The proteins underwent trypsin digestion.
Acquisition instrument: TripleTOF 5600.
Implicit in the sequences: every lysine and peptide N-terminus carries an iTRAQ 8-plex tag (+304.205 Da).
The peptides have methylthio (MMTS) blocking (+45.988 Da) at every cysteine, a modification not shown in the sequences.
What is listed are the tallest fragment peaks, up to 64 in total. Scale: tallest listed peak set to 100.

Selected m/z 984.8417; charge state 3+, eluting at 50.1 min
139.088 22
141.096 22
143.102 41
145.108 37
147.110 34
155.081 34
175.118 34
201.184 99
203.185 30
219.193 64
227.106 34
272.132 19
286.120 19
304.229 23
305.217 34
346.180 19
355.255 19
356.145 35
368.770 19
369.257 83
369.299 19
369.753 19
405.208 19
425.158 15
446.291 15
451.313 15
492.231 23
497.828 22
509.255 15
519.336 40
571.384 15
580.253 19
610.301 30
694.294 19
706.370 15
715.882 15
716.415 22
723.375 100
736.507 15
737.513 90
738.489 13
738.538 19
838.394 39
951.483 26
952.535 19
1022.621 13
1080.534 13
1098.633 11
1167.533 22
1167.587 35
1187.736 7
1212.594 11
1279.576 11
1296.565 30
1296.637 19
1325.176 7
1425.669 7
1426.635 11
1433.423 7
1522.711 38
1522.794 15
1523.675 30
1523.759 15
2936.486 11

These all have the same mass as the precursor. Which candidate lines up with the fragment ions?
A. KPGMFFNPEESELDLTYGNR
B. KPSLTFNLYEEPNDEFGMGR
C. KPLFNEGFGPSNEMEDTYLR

Option A. Tally of matched b and y ions: 14 for A, 3 for B and 3 for C.

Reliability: 0.99
Ions assigned:
y1	175.118
y2-NH3	272.132
int(PGM)	286.120
y3	346.180
int(PEE)	356.145
b1 2+	369.257
b3 2+	446.291
y4	509.255
int(PGMFF)	580.253
y5	610.301
int(PGMFFN)	694.294
y6	723.375
b1	737.513
y7	838.394
y8	951.483
b4	1022.621
y9	1080.534
y11-NH3	1279.576
y12	1425.669
y13	1522.711